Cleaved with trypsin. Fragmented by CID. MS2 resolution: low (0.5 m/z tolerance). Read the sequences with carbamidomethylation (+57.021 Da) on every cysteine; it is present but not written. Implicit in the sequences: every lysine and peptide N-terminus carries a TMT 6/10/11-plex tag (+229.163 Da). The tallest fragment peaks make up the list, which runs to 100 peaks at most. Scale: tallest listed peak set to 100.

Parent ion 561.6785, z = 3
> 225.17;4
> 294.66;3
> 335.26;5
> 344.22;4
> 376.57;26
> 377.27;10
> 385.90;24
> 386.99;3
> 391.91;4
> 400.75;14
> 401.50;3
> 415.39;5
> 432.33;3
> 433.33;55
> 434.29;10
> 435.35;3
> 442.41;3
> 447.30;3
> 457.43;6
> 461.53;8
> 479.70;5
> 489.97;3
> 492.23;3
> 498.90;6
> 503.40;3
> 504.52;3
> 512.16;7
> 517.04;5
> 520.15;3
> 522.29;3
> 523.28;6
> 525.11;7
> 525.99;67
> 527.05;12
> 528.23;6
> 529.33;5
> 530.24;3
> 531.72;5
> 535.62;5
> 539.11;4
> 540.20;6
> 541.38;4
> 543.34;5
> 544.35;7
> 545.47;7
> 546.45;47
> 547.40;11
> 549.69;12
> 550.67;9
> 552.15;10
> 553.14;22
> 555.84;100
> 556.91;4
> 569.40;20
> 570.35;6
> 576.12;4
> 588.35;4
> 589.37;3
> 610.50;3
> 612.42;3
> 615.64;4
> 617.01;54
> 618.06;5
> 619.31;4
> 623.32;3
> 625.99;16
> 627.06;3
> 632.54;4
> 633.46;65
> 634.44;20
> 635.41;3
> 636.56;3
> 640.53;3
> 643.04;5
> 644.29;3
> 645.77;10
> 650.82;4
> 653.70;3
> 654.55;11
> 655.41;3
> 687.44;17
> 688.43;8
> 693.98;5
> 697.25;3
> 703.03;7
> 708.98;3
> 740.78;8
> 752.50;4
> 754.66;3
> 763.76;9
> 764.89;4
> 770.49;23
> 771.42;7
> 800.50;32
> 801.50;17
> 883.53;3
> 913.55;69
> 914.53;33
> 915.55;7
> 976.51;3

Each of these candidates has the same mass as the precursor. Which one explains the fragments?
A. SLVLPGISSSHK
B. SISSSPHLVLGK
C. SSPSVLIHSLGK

C
Looking at matched b and y ions, we get 6 for A, 11 for B and 18 for C.

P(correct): 0.99
Matched peaks: 433.33 is y2+, 546.45 is y3+, 633.46 is y4+, 770.49 is y5+, 385.90 is y5++, 883.53 is y6+, 498.90 is y7++, 588.35 is b4+, 687.44 is b5+, 800.50 is b6+, 400.75 is b6++, 913.55 is b7+, 525.99 is b8++, 569.40 is b9++, 625.99 is b10++, 654.55 is b11++, 752.50 is y5-H2O+, 617.01 is b10-H2O++, 555.84 is parent-H2O+++, 434.29 is y2+ iso1, 547.40 is y3+ iso1, 634.44 is y4+ iso1, 688.43 is b5+ iso1, 771.42 is y5+ iso1, 801.50 is b6+ iso1, 914.53 is b7+ iso1